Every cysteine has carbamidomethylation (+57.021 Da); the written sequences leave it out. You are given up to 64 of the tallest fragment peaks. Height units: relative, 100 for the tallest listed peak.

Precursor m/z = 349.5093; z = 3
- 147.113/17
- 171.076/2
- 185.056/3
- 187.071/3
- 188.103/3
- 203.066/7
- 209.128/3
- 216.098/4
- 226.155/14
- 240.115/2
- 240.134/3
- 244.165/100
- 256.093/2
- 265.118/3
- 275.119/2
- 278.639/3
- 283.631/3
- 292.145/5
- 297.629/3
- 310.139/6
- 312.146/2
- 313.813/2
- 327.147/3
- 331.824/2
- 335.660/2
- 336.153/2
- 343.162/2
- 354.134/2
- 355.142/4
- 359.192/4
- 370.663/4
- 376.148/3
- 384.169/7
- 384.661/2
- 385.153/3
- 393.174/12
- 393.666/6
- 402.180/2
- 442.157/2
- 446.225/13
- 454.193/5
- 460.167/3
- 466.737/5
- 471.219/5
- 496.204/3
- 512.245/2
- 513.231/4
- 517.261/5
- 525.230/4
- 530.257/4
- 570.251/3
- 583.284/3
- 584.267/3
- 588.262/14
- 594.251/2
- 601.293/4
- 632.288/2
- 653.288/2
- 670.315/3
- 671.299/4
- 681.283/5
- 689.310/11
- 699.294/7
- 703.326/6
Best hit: NTKADASDPK
Chance of being right: 99%
Competing matches: -
Formula: C42H71N13O18 | Monoisotopic mass: 1045.5040 Da | Precursor mass error: +2.0 ppm | Intensity explained: 65% | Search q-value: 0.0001 | Protein match: pyruvate carboxylase (TGME49_284190, S8F846) | Residues: 1314-1323 | Neutral mass: 1045.506 Da
Peak assignments: y1 (147.113); int SD-H2O (185.056); int AD (187.071); a2 (188.103); int SD (203.066); b2 (216.098); y2-H2O (226.155); y2 (244.165); b6-H2O^2 (292.145); b7-H2O^2 (335.660); b7-NH3^2 (336.153); y7-H2O^2 (343.162); y3 (359.192); b8-H2O^2 (393.174); b8-NH3^2 (393.666); b8^2 (402.180); y4 (446.225); y9^2 (466.737); b5-H2O (512.245); b5-NH3 (513.231); y5 (517.261); b5 (530.257); b6-H2O (583.284); b6-NH3 (584.267); b6 (601.293); y6 (632.288); b7-H2O (670.315); b7-NH3 (671.299); y7 (703.326)

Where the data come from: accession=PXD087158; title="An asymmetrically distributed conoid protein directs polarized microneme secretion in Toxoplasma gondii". The biological source of the sample is Toxoplasma gondii ME49. Recorded for this sample: extract: streptavidin enrichment of biotinylated proteins, in-gel tryptic digest. The digest was prepared with trypsin.